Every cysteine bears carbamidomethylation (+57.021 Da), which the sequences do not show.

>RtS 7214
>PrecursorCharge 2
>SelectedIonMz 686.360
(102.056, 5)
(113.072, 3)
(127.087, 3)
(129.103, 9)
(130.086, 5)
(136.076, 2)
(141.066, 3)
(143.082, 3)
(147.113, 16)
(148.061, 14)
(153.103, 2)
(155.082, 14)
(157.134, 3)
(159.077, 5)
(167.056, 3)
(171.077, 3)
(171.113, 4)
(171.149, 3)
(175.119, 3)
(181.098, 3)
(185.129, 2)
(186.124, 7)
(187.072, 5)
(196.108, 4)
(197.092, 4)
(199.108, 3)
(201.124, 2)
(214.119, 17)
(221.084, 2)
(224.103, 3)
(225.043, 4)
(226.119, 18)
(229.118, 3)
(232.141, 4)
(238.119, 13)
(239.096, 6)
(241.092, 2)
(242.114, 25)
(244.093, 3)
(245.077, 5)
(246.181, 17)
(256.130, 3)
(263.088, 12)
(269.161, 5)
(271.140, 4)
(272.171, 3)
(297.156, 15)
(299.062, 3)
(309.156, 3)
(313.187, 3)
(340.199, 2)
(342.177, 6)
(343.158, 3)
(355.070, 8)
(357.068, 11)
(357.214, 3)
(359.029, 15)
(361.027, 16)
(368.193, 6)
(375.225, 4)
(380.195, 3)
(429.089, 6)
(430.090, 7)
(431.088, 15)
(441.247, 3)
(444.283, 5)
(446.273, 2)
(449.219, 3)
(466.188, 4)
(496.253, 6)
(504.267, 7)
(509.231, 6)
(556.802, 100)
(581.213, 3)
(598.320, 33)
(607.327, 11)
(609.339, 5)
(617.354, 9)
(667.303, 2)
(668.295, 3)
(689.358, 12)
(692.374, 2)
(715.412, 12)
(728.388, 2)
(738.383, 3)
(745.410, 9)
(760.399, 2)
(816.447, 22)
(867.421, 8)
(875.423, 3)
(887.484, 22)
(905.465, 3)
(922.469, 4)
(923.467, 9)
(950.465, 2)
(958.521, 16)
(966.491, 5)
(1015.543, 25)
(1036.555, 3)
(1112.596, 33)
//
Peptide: ASTPGAAAQIQ(deam)EVK
Conf.: very high
PTMs: deamidation on Q11
Molecular formula: C58H98N16O22
Share of listed intensity explained: 63%
Bond coverage: 12 of 13
Protein: Band 3 anion transport protein (SLC4A1, P02730)
Taxon: Homo sapiens
Precursor neutral mass: 1370.705 Da
Explained peaks: {"147.113": "y1", "246.181": "y2", "375.225": "y3", "504.267": "y4", "617.354": "y5", "745.410": "y6", "816.447": "y7", "887.484": "y8", "958.521": "y9", "1015.543": "y10", "1112.596": "y11", "556.802": "y11(2+)", "607.327": "y12(2+)", "159.077": "b2", "129.103": "y1-H2O", "130.086": "y1-NH3", "357.214": "y3-H2O", "728.388": "y6-NH3", "598.320": "y12-H2O(2+)", "141.066": "b2-H2O", "242.114": "b3-H2O", "127.087": "int. PG-CO", "143.082": "int. AA", "155.082": "int. PG", "171.113": "int. TP-CO", "181.098": "int. TP-H2O", "199.108": "int. TP", "201.124": "int. EV-CO", "214.119": "int. AAA", "226.119": "int. PGA", "229.118": "int. EV", "238.119": "int. TPG-H2O", "256.130": "int. TPG", "271.140": "int. AAQ", "297.156": "int. PGAA", "313.187": "int. AQI", "342.177": "int. AAAQ", "368.193": "int. PGAAA", "496.253": "int. PGAAAQ", "102.056": "immonium E"}

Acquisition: Sample from Homo sapiens. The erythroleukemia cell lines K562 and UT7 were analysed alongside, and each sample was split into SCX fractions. The sample: material: cord blood-derived erythroid cells; fraction: SCX fraction 1; method: Q Exactive, label-free. The protease used was trypsin. Note that fragmentation was by HCD.